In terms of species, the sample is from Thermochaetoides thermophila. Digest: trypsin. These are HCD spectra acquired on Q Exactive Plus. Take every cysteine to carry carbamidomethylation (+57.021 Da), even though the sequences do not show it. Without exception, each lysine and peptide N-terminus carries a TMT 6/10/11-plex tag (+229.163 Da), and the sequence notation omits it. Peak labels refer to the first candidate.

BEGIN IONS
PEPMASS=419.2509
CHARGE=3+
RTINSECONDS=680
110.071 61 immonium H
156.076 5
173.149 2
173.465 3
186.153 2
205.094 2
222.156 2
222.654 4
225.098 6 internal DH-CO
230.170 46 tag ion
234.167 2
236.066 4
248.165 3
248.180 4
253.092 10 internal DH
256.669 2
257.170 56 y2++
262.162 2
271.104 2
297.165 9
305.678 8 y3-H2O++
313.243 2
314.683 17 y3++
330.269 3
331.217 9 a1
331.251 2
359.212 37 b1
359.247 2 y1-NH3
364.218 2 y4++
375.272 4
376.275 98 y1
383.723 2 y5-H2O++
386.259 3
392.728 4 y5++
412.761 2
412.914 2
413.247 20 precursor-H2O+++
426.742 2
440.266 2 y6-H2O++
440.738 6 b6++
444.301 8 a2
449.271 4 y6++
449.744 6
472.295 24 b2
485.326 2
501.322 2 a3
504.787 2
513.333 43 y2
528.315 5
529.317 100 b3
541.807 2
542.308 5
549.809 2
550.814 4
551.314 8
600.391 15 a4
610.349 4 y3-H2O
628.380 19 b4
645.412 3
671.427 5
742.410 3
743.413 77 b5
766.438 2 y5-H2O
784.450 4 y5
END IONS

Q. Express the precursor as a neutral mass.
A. 1254.731 Da [(m/z − 1.00728) × 3].

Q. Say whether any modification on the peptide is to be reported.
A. Negative.

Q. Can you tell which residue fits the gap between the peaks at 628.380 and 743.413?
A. A gap of 115.033 fits aspartate (D), residue mass 115.027.

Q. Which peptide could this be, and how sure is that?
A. EIGVDHK
How sure: 0.99

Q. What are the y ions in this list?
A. y1, y2, y3, y4, y5 and y6.

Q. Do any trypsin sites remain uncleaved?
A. Zero.

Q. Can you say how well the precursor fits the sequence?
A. The expected m/z is 419.2519, making the error -2.3 ppm.